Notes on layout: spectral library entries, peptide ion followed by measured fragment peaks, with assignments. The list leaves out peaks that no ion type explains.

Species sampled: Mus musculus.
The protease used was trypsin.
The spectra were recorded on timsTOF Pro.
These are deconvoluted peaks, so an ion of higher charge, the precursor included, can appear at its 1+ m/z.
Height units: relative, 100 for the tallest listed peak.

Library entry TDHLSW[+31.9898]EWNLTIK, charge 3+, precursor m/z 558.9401
354.1386 45 b3
361.2432 32 y3
467.2245 56 b4
474.3252 35 y4
553.2676 19 precursor-NH3+++
554.2529 64 b5
571.3471 28 y5-NH3
588.3703 100 y5
754.3132 17 b6-H2O
772.3207 20 b6
774.4546 13 y6
901.3680 45 b7
1069.4271 22 b8-H2O
1184.4590 12 b9-NH3
How sure: fairly high, 90%

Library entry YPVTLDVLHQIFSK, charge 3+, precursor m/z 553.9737
234.1434 6 y2
330.1650 11 int(TLD)
379.2076 8 int(LHQ)
381.2112 17 y3
429.2316 7 int(VTLD)
436.7523 5 y7++
478.2749 4 int(VLHQ)
494.2950 19 y4
605.3318 16 y5-NH3
622.3539 31 y5
625.3538 12 int(PVTLDV)
689.3494 10 b6
741.4044 5 y6-H2O
759.4138 57 y6
788.4178 6 b7
872.4957 25 y7
971.5627 14 y8
1086.5895 28 y9
1166.6161 10 b10
1199.6757 23 y10
1282.7155 13 y11-H2O
1300.7234 100 y11
1399.7891 63 y12
1478.8333 7 y13-H2O
1496.8413 92 y13
1659.9102 13 precursor
How sure: high, 99%